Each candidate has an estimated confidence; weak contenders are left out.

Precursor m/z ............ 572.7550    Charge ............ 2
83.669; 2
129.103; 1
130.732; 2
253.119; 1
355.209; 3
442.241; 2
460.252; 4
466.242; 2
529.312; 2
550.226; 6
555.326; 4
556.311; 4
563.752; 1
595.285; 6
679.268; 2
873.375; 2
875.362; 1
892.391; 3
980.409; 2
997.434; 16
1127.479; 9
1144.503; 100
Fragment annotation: 253.119 y2 | 466.242 y4 | 595.285 y5 | 873.375 y7 | 550.226 b4 | 679.268 b5 | 892.391 b7 | 875.362 b7-NH3 | 563.752 p-H2O++ | 1144.503 p
What it could be:
  RDYDEGRSF - 0.90
Molecular formula: C48H69N15O18
Mass error: +0.8 ppm
Share of listed intensity explained: 71%
Bonds covered: 4 of 8
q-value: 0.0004
Source protein: Periphilin-1 (PPHLN1, Q8NEY8)
Protein's organism: Homo sapiens
Observed mass: 1143.495 Da
Residues the ladder does not order: R1-D2, Y3-D4, G6-R7, S8-F9

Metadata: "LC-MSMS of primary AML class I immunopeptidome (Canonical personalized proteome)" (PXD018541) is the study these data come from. Sample origin: Homo sapiens. Sample details: material: xenograft tumor from NSG mouse; clinical group: acute myeloid leukemia; extract: MHC class I peptides. Digestion protocol: none (no protease). Measured on Q Exactive HF.